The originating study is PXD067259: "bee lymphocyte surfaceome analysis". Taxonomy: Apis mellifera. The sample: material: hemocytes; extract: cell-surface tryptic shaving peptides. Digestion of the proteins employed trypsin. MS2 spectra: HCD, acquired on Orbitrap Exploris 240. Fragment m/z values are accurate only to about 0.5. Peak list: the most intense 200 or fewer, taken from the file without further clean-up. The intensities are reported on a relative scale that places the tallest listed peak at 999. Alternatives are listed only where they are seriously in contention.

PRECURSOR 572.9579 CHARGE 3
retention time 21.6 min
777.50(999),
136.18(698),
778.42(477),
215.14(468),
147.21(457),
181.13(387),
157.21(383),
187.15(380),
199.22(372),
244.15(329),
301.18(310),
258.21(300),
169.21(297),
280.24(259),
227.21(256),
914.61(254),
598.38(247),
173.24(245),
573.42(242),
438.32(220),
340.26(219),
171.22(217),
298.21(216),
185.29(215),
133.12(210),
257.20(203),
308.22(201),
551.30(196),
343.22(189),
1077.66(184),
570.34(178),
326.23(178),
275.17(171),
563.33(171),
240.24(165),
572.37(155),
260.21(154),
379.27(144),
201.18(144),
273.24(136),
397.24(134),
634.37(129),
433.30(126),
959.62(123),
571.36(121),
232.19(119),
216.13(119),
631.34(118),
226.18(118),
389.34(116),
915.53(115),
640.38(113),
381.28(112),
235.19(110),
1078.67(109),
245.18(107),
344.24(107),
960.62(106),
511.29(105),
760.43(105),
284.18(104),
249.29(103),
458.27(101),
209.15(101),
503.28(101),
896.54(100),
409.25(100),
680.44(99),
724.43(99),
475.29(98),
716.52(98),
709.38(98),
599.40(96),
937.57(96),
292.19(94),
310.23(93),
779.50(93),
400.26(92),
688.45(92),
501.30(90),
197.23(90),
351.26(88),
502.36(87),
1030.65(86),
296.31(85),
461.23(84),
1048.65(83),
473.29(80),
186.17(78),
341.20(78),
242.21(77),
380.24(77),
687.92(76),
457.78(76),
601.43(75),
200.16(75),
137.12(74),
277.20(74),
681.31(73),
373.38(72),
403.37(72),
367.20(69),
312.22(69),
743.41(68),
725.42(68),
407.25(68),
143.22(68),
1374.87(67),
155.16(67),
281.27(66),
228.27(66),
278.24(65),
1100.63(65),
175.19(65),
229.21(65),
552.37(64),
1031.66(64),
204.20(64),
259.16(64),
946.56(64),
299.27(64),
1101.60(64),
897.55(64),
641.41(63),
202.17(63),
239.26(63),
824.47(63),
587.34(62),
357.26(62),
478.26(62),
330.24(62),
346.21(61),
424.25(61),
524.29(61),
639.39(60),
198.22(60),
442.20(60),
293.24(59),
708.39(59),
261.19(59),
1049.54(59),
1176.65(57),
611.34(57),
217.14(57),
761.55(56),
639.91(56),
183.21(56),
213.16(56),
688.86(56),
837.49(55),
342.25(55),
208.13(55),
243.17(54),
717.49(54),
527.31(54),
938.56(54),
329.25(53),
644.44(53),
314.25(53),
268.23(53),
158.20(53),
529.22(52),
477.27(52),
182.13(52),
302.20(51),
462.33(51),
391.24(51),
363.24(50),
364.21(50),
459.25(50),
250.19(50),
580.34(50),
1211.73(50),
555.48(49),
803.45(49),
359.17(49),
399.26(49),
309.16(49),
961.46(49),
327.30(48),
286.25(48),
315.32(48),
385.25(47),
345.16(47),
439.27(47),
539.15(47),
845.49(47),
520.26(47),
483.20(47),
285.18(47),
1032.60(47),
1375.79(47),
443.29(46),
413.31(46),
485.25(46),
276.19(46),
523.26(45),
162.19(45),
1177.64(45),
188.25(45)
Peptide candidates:
#1 VDQPTVYHPELYQK	0.99
Calculated monoisotopic mass: 1715.8519 Da; Mass error: -0.0 ppm; Share of listed intensity explained: 29%; From protein: Hexamerin 70b (Hex70b, Q6J4Q1); Species: Apis mellifera; Residues the ladder does not order: V1-D2
Annotation: {"147.21": "y1+", "275.17": "y2+", "438.32": "y3+", "551.30": "y4+", "680.44": "y5+", "777.50": "y6+", "389.34": "y6++", "914.61": "y7+", "457.78": "y7++", "1077.66": "y8+", "1176.65": "y9+", "639.39": "y10++", "1374.87": "y11+", "687.92": "y11++", "215.14": "b2+", "343.22": "b3+", "803.45": "b7+", "257.20": "y2-H2O+", "258.21": "y2-NH3+", "760.43": "y6-NH3+", "326.23": "b3-NH3+", "187.15": "a2+", "640.38": "b6+ or b11++", "136.18": "Y immonium", "439.27": "y3+ isotope", "552.37": "y4+ isotope", "761.55": "y6-NH3+ isotope", "778.42": "y6+ isotope", "915.53": "y7+ isotope", "1078.67": "y8+ isotope", "1177.64": "y9+ isotope", "1375.79": "y11+ isotope"}